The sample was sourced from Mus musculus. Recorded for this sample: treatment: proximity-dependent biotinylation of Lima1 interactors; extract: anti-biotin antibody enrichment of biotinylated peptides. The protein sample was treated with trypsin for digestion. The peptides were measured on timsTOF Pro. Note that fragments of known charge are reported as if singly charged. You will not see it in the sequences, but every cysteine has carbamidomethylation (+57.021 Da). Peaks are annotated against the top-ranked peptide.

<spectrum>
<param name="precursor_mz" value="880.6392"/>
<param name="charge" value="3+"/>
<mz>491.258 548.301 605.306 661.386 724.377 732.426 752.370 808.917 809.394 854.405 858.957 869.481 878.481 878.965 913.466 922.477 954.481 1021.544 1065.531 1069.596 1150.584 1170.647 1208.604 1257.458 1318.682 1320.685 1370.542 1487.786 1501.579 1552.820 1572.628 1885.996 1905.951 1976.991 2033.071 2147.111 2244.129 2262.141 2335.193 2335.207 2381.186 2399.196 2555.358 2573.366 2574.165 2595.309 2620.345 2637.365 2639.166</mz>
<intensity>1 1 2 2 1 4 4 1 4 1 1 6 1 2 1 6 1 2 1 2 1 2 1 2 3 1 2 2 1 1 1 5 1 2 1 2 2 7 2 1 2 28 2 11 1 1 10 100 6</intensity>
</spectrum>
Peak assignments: none
Plausible peptides: none found